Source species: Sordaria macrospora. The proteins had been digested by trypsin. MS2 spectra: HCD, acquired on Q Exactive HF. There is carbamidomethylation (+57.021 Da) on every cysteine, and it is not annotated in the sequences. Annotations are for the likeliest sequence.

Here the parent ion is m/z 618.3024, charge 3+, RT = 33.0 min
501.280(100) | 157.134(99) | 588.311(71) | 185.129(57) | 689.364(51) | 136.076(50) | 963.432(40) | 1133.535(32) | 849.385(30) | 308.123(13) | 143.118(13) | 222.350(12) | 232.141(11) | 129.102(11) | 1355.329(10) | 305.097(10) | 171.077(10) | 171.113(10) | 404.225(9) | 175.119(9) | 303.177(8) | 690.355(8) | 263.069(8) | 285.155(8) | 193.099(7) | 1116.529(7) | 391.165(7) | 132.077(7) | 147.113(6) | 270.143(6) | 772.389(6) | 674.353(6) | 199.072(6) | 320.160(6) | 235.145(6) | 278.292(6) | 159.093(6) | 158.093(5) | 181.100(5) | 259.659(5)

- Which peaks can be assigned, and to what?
  175.119 y1 +R | 232.141 y2 +G | 303.177 y3 +A | 404.225 y4 +T | 501.280 y5 +P | 588.311 y6 +S | 689.364 y7 +T | 849.385 y8 +C | 963.432 y9 +N | 1133.535 y11 +GI | 185.129 b2 +AL | 158.093 y1-17 | 157.134 a2 | 143.118 internal GI-28 | 171.113 internal GI | 270.143 internal PTA | 285.155 internal GIN | 308.123 internal SGY | 320.160 internal GYV | 136.076 imm. Y

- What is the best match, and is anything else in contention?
  ALESGYVGINCTSPTAGR
ID confidence: 0.99

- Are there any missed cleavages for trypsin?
  It has none.

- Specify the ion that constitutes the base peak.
  The peak at m/z 501.280 is assigned to y5, which represents the last 5 residues (PTAGR), charge 1+.

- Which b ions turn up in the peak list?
  b2.

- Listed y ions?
  y1, y2, y3, y4, y5, y6, y7, y8, y9 and y11.